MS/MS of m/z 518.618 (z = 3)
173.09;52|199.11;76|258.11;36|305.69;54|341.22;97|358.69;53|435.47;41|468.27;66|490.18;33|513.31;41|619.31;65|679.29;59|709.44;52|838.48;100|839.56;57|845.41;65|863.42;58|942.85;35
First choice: LRKDPVEPE(-18.01)VAYR
Reliability: very low, 35%
Other candidates: none found
Annotation: 838.48 -> b7, 468.27 -> b8^2+, 619.31 -> y5, 845.41 -> y7, 305.69 -> b5^2+, 358.69 -> y6^2+, 709.44 -> b6, 513.31 -> b4

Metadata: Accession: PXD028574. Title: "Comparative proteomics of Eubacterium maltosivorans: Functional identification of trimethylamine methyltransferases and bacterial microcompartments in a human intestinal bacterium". Sample origin: Eubacterium maltosivorans. The sample: material: cells; medium: basal medium with 2.5 g/L peptone and 2.5 g/L yeast extract; treatment: carnitine; dose: 20 mM; time: late exponential phase. For digestion, trypsin was used. Acquisition details: instrument Orbitrap Exploris 480, fragmentation HCD.